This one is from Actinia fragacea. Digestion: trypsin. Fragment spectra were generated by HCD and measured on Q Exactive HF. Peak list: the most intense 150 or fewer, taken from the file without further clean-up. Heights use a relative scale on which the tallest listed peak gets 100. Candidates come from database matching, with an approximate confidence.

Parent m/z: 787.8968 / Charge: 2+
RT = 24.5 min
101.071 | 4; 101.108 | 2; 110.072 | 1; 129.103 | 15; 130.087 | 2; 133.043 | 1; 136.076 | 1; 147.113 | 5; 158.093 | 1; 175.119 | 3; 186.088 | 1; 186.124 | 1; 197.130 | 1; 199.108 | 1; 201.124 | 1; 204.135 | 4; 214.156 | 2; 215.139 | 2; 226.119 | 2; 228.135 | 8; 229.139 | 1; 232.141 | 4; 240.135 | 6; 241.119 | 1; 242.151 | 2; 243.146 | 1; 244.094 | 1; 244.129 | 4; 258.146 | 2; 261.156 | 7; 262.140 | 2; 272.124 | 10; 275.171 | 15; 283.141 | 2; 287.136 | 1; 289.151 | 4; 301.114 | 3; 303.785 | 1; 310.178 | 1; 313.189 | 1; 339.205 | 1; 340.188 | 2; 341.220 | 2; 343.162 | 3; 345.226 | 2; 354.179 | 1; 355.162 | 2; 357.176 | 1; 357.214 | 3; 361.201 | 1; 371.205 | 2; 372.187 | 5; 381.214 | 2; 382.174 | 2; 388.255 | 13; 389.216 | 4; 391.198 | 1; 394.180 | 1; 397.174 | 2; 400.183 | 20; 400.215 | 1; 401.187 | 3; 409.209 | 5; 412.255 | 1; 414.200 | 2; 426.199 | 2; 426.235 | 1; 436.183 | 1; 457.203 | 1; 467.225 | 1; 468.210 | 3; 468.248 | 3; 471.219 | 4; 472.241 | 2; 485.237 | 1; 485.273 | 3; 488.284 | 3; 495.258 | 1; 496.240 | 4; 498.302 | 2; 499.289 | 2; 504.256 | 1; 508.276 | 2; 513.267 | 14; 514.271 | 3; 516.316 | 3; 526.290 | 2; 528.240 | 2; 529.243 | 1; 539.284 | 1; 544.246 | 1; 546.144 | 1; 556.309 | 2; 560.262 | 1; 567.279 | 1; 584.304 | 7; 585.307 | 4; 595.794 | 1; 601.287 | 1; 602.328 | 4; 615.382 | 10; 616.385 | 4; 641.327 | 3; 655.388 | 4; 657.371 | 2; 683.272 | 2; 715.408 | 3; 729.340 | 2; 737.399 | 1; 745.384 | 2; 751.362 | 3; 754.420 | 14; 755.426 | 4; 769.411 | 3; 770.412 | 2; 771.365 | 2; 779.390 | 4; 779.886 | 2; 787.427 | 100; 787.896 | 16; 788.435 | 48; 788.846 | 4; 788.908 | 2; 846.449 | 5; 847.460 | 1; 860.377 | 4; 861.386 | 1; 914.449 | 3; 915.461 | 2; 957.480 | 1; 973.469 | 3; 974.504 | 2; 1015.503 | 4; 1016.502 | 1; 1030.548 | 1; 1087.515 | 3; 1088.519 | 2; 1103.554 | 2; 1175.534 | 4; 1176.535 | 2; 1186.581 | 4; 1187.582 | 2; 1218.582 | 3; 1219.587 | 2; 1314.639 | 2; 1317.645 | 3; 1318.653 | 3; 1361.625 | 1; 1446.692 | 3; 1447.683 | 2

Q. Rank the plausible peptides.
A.
#1 KEVDEQMLNVQNK (confident, 99%)

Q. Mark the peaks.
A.
  147.113 y1
  261.156 y2
  389.216 y3
  488.284 y4
  602.328 y5
  715.408 y6
  846.449 y7
  974.504 y8
  1103.554 y9
  1218.582 y10
  1317.645 y11
  1446.692 y12
  258.146 b2
  357.214 b3
  472.241 b4
  601.287 b5
  729.340 b6
  860.377 b7
  973.469 b8
  1087.515 b9
  1186.581 b10
  1314.639 b11
  129.103 y1-H2O
  130.087 y1-NH3
  243.146 y2-H2O
  244.129 y2-NH3
  371.205 y3-H2O
  372.187 y3-NH3
  957.480 y8-NH3
  240.135 b2-H2O
  241.119 b2-NH3
  339.205 b3-H2O
  340.188 b3-NH3
  101.108 a1
  779.390 precursor-NH3++
  787.896 precursor++
  101.071 Imm-Q
  779.886 precursor-NH3++ M+1
  847.460 y7 M+1
  861.386 b7 M+1
  1088.519 b9 M+1
  1187.582 b10 M+1
  1219.587 y10 M+1
  1318.653 y11 M+1
  1447.683 y12 M+1

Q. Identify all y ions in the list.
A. y1, y2, y3, y4, y5, y6, y7, y8, y9, y10, y11 and y12.